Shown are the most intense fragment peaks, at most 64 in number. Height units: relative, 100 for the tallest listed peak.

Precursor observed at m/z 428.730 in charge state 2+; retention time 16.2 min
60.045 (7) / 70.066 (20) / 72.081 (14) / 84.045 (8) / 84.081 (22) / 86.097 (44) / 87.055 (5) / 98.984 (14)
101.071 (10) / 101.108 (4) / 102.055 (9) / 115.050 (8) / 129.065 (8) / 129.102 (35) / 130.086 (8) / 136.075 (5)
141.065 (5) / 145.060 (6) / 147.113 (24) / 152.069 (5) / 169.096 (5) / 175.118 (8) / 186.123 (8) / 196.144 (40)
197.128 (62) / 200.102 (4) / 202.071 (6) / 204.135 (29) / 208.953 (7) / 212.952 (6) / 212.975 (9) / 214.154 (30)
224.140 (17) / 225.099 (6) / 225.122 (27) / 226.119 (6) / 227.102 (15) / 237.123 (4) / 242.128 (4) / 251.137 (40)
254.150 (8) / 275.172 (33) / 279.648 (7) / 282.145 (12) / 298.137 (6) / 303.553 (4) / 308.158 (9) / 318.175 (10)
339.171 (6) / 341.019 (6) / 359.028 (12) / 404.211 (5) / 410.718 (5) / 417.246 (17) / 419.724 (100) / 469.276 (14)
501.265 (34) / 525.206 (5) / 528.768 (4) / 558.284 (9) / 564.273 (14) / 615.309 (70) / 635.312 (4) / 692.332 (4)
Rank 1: QLGGPEAGK (secure, 99%)
Formula: C36H61N11O13 | Protein: Heat shock protein beta-1 (HSPB1, Q3T149) | Species: Bos taurus | Neutral mass: 855.445 Da | Specificity: one end was not made by the enzyme | Residues the ladder does not order: Q1-L2
Peaks accounted for: y1 (147.113), y2 (204.135), y3 (275.172), y4 (404.211), y5 (501.265), y5²⁺ (251.137), y6 (558.284), y6²⁺ (279.648), y7 (615.309), y7²⁺ (308.158), y1-H2O (129.102), y1-NH3 (130.086), y2-H2O (186.123), y5-H2O²⁺ (242.128), b2-H2O (224.140), b2-NH3 (225.122), b3-NH3 (282.145), b4-NH3 (339.171), b6-H2O (564.273), b7-H2O (635.312), b8-H2O (692.332), a1 (101.071), a2 (214.154), p-H2O²⁺ (419.724), GG-CO internal (87.055), GG internal (115.050), AG internal (129.065), PE internal (227.102), PEA internal (298.137), P immonium (70.066), E-H2O immonium (84.045), K-NH3 immonium (84.081), L/I immonium (86.097), K immonium (101.108), E immonium (102.055)

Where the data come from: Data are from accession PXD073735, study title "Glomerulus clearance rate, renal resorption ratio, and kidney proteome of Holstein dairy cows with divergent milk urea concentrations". The specimen is from Bos taurus. Sample details: strain: German Holstein; material: kidney cortex and medulla; medium: total mixed ration, 15% crude protein. The proteins had been digested by trypsin. Data were collected on Q Exactive HF.